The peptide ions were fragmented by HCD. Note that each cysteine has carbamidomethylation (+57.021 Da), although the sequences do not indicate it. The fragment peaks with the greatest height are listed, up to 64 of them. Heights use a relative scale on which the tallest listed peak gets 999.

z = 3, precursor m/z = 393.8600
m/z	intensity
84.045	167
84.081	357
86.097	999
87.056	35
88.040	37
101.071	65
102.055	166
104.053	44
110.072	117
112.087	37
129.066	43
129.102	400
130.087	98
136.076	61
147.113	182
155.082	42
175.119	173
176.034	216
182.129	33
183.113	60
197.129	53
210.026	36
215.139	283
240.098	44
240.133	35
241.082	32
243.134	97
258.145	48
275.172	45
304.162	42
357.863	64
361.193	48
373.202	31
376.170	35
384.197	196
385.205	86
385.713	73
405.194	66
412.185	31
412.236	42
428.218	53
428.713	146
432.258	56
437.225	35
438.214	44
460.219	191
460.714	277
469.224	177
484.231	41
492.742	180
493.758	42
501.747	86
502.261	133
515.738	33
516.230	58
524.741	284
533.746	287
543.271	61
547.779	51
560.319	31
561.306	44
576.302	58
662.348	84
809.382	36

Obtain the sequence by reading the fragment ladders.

Converting the precursor at m/z 393.8600 (3+) to neutral mass gives 1178.558 Da.

y series | from C-terminus | start H2O + H+ (19.018):
y1 175.119: +156.101 = R
y2 304.162: +129.043 = E
y3 432.258: +128.096 = K
y4 561.306: +129.048 = E
y5 662.348: +101.042 = T
y6 809.382: +147.034 = M(+15.99)
Delta mass, final y ion to intact peptide (MH+): 370.18 = a gap of unknown composition

Combined: <370.18>M[Oxidation]TEKER. These steps give only the mass of each gap.

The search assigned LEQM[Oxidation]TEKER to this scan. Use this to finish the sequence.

Gap 370.18 -> LEQ (370.185)
Whole peptide: calculated 1178.560 Da, measured 1178.558.

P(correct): 99%
Assignments: 84.045 = immonium E-H2O | 84.081 = immonium K-NH3 | 86.097 = immonium L/I | 101.071 = immonium Q | 102.055 = immonium E | 104.053 = immonium M | 112.087 = immonium R-NH3 | 175.119 = y1 | 215.139 = a2 | 240.133 = internal-EK-H2O | 243.134 = b2 | 258.145 = internal-EK | 304.162 = y2 | 405.194 = y6²⁺ | 432.258 = y3 | 437.225 = y7-CH4SO²⁺ | 460.219 = y7-H2O²⁺ | 460.714 = y7-NH3²⁺ | 469.224 = y7²⁺ | 501.747 = y8-CH4SO²⁺ | 524.741 = y8-H2O²⁺ | 533.746 = y8²⁺ | 561.306 = y4 | 662.348 = y5 | 809.382 = y6